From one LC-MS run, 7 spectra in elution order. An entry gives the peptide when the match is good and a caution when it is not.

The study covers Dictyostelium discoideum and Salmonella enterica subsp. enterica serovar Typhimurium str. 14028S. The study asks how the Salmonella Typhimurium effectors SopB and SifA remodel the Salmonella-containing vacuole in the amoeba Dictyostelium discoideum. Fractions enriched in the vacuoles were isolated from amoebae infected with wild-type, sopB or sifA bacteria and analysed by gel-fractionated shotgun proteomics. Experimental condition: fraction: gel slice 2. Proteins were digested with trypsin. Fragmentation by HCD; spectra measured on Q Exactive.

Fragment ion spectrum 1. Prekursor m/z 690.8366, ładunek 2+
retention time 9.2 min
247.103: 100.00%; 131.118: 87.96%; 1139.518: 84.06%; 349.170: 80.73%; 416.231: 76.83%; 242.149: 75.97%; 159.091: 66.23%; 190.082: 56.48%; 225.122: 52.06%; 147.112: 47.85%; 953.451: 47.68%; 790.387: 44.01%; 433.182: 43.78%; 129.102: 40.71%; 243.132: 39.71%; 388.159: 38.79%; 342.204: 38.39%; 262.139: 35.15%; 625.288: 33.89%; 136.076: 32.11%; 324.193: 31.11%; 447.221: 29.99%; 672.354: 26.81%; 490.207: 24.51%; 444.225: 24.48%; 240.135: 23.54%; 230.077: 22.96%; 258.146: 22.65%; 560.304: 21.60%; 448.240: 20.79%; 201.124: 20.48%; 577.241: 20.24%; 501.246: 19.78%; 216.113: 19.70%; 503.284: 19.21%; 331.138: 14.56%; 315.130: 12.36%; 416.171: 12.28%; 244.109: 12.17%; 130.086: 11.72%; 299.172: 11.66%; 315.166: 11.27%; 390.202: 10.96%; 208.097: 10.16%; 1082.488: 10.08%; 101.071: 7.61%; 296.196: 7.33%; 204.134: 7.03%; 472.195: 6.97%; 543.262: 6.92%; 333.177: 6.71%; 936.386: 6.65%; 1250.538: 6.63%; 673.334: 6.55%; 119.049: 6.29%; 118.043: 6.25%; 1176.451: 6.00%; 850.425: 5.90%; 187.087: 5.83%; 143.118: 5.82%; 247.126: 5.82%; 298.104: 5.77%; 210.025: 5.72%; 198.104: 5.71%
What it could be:
  LQGEYTELNE[Carbamidomethyl]K, 75%
Precursor neutral mass: 1379.659 Da
Ions assigned:
ion	m/z
y9	1139.52
b2	242.15
b2-NH3	225.12
y1	147.11
y7	953.45
y6	790.39
y1-H2O	129.10
y10-H2O++	625.29
Y immonium	136.08
y3	447.22
y4	560.30
internal QGE	315.13
y1-NH3	130.09
b3	299.17
y2-H2O	315.17
y8	1082.49
Q immonium	101.07
y2	333.18
y10-NH3	1250.54

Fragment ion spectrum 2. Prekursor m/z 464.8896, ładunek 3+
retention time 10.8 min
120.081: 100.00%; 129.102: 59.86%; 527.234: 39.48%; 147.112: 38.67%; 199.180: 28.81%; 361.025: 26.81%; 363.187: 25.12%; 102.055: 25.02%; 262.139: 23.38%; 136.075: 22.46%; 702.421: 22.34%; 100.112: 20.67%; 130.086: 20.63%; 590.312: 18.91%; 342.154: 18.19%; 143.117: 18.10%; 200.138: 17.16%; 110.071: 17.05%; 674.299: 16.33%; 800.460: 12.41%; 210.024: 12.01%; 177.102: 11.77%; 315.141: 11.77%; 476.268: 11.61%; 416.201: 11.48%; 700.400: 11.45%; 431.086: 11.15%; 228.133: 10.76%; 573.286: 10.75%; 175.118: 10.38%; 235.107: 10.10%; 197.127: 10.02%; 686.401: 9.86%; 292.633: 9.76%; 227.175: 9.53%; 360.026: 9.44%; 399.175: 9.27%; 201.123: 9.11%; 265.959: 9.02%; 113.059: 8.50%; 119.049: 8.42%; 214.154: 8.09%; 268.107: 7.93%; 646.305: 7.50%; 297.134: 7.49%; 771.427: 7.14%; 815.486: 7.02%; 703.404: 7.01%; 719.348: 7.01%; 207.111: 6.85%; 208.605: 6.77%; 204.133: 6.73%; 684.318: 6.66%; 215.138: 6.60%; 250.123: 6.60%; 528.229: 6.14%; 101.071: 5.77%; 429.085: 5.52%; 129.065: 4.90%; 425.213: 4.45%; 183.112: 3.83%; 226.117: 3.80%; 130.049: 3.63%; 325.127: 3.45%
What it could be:
  [Carbamidomethyl]-FHGQFENLTDK, 60%
  FH[Carbamidomethyl]GQFENLTDK, 15%
Precursor neutral mass: 1391.647 Da
Ions assigned, taking the likeliest candidate:
ion	m/z
F immonium	120.08
y1-H2O	129.10
b4	527.23
y1	147.11
y3	363.19
E immonium	102.06
y2	262.14
y1-NH3	130.09
y5	590.31
b2	342.15
H immonium	110.07
b5	674.30
a1	177.10
y4	476.27
y5-NH3	573.29
b3	399.18
a5	646.31
y6	719.35
Q immonium	101.07

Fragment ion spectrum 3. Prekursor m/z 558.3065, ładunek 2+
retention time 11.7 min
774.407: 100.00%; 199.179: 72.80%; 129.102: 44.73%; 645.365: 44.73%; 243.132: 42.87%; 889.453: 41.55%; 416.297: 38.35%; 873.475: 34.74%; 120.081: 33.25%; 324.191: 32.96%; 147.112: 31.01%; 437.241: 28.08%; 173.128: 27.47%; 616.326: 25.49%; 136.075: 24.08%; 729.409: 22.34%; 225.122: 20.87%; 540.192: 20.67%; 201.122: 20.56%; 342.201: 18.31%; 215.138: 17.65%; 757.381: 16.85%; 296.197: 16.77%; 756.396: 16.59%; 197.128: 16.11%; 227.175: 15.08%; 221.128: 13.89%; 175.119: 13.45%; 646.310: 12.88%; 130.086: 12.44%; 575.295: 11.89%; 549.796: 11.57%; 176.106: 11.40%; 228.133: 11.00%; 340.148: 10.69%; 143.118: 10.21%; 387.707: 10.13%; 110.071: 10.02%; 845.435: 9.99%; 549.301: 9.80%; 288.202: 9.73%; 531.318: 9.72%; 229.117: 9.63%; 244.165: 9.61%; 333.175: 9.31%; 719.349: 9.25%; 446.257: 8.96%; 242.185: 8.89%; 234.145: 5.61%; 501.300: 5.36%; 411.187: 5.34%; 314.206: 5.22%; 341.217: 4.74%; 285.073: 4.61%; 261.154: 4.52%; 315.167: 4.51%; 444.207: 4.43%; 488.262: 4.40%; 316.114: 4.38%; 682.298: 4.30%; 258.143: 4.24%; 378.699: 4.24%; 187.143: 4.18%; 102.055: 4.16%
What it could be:
  [Formyl]-LTVENDLRK, 85%
  LT[Formyl]VENDLRK, 5%
Error: +0.2 ppm | Precursor neutral mass: 1114.598 Da
Ions assigned, taking the likeliest candidate:
ion	m/z
y6	774.41
y1-H2O	129.10
y5	645.37
b2	243.13
y3	416.30
y7	873.48
b3-H2O	324.19
y1	147.11
y7++	437.24
internal TV-CO	173.13
b2-H2O	225.12
internal TV	201.12
b3	342.20
a2	215.14
y6-NH3	757.38
y6-H2O	756.40
y1-NH3	130.09
p-NH3++	549.80
y6++	387.71
p-H2O++	549.30
y4	531.32
internal VE	229.12
a3	314.21
internal TVEN	444.21
b6-H2O	682.30
y6-H2O++	378.70
E immonium	102.06

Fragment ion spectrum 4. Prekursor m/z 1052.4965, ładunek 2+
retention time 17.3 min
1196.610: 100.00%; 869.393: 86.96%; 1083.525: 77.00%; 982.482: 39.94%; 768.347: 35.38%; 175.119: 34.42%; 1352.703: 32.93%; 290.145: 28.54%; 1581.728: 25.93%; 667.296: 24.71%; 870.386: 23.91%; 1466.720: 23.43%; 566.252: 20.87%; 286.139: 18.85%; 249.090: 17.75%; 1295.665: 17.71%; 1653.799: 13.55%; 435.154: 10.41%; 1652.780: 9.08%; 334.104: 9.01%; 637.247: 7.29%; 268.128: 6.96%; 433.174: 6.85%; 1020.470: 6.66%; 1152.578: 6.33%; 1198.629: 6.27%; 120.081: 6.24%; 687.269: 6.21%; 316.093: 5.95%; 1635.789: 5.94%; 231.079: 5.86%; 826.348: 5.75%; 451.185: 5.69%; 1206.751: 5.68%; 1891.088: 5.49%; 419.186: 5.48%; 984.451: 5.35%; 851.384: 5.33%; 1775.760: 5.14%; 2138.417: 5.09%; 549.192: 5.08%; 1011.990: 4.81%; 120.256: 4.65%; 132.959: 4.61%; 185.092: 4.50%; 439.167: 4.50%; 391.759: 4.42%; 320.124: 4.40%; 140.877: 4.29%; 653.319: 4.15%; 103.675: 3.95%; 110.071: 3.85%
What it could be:
  TTTM[Oxidation]ADNGVLTITTTFEDR picked at isotope +1, 95%
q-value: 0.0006 | Precursor neutral mass: 2102.978 Da (M+1 peak)
Ions assigned:
ion	m/z
y10	1196.61
y7	869.39
y9	1083.53
y8	982.48
y6	768.35
y1	175.12
y12	1352.70
y2	290.15
y5	667.30
y13	1466.72
y4	566.25
b3-H2O	286.14
internal TM[Oxidation]	249.09
y11	1295.67
internal TM[Oxidation]AD	435.15
y15	1652.78
internal M[Oxidation]AD	334.10
b6	637.25
b4-H2O	433.17
b10	1020.47
F immonium	120.08
y15-NH3	1635.79
internal TM[Oxidation]-H2O	231.08
b4	451.19
y3	419.19
y7-H2O	851.38
b2-H2O	185.09
internal TM[Oxidation]A	320.12

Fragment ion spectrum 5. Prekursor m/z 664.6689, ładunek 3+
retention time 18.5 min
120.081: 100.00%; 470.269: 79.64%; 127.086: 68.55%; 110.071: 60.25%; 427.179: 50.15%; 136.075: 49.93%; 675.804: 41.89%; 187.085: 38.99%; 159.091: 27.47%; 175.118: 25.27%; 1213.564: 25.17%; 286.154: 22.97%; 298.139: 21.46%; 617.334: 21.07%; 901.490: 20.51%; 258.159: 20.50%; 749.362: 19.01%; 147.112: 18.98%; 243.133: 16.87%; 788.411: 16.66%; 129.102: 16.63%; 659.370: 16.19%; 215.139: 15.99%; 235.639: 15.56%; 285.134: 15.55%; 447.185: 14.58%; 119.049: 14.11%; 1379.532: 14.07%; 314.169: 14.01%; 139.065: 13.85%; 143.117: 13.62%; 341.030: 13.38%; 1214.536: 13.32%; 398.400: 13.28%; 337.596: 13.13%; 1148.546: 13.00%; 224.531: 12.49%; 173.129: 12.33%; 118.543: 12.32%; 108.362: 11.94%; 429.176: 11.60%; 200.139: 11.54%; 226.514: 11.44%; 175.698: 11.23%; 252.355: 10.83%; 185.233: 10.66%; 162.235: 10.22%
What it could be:
  VWELIHFTC[Carbamidomethyl]STFPPTR picked at isotope +1, 80%
Precursor neutral mass: 1990.985 Da (M+1 peak)
Ions assigned:
ion	m/z
F immonium	120.08
y4	470.27
H immonium	110.07
y11++	675.80
W immonium	159.09
y1	175.12
y10	1213.56
b2	286.15
y5	617.33
a2	258.16
y4++	235.64

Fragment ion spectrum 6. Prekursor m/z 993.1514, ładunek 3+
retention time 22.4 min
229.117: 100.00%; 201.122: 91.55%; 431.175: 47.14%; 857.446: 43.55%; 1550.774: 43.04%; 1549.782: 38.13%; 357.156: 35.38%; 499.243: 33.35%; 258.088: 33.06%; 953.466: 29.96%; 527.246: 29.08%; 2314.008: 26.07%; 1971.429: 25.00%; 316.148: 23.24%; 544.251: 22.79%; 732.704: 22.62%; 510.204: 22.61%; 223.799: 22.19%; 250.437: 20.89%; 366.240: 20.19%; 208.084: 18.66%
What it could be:
  DLSDLPESNVPC[Carbamidomethyl]VPFFSTITGSQLSHK picked at isotope +2, 45%
  DLSDLPESN[Deamidated]VPC[Carbamidomethyl]VPFFSTITGSQLSHK picked at isotope +1, 40%
Precursor neutral mass: 2976.432 Da (M+2 peak)
Ions assigned, taking the likeliest candidate:
ion	m/z
b2	229.12
a2	201.12
b4	431.18
y8	857.45
y14 isotope	1550.77
y14	1549.78
internal VPC[Carbamidomethyl]	357.16
internal PC[Carbamidomethyl]	258.09
y17++	953.47
internal PESNV	527.25
b3	316.15
b5	544.25

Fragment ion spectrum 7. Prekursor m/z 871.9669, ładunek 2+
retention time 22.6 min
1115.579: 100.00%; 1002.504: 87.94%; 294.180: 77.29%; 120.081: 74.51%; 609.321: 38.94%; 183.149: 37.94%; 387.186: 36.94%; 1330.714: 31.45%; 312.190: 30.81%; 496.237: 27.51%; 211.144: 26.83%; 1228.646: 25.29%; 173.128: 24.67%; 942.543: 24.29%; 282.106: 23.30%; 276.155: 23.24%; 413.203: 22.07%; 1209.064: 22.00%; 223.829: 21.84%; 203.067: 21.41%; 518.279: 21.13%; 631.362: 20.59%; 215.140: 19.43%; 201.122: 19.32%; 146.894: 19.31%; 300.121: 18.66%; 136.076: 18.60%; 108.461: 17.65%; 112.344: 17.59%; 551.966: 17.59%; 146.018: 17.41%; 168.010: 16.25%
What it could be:
  DSPLTLIENQLIEEK picked at isotope +1, 99%
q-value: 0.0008 | Precursor neutral mass: 1741.919 Da (M+1 peak)
Ions assigned:
ion	m/z
y9	1115.58
y8	1002.50
internal PLT-H2O	294.18
b6-H2O	609.32
internal PL-CO	183.15
y3-H2O	387.19
internal PLT	312.19
b5-H2O	496.24
internal PL	211.14
b3-H2O	282.11
y2	276.16
b4	413.20
b2	203.07
y4	518.28
y5	631.36
internal LT	215.14
b3	300.12